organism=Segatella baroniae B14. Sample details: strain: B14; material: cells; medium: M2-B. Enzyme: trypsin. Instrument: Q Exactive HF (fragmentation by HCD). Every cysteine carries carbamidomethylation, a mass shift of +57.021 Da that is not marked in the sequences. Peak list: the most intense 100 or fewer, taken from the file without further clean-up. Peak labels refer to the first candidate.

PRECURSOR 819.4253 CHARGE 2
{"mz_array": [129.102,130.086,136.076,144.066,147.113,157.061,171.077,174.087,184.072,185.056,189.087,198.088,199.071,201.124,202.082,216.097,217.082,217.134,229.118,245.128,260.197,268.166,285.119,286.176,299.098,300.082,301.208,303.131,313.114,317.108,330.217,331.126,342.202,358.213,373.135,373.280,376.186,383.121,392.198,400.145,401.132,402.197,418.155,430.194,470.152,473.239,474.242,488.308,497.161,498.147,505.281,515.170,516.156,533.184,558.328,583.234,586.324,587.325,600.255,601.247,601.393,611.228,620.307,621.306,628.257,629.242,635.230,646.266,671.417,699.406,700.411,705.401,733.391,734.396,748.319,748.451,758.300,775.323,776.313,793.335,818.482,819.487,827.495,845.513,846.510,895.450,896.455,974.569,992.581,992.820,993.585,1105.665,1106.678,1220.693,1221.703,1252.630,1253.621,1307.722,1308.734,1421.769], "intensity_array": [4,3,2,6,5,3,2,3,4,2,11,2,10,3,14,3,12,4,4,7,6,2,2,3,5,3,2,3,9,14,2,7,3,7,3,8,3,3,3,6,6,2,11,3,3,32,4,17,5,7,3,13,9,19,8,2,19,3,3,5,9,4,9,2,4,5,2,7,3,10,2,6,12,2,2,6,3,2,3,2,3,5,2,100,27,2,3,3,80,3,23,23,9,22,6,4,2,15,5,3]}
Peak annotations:
y1-H2O 129.10
y1-NH3 130.09
y1 147.11
internal NS-CO 174.09
internal NS-H2O 184.07
a2 189.09
internal TN-H2O 198.09
b2-H2O 199.07
internal DI-CO 201.12
internal NS 202.08
internal TN 216.10
b2 217.08
internal FP-CO 217.13
internal DI 229.12
internal FP 245.13
y2 260.20
internal NSD-H2O 299.10
a3 303.13
b3-H2O 313.11
internal NSD 317.11
b3 331.13
internal IDI 342.20
internal IFP 358.21
y3 373.28
internal DIF 376.19
internal FPF 392.20
b4-H2O 400.15
b4-NH3 401.13
b4 418.16
internal NSDI 430.19
internal DIFP 473.24
internal DIFP 13C 474.24
y4 488.31
internal IFPF 505.28
b5-H2O 515.17
b5-NH3 516.16
b5 533.18
internal PFIDI 586.32
internal PFIDI 13C 587.33
y5 601.39
b6-H2O 628.26
b6-NH3 629.24
b6 646.27
internal PFIDIL 699.41
internal PFIDIL 13C 700.41
b7-H2O 775.32
b7-NH3 776.31
b7 793.34
y7-H2O 827.50
y7 845.51
y7 13C 846.51
y8-H2O 974.57
y8 992.58
y8 13C 993.59
y9 1105.67
y9 13C 1106.68
y10 1220.69
y10 13C 1221.70
y11 1307.72
y11 13C 1308.73
y12 1421.77
Putative IDs: {"DTNSDIFPFIDILK": "99%"}
Mods: none
Molecular formula: C76H116N16O24
Theoretical neutral mass: 1636.8348 Da
Bonds covered: 11 of 13
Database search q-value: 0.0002
Organism: Segatella baroniae
Stretches of unproven order: D1-T2, P8-F9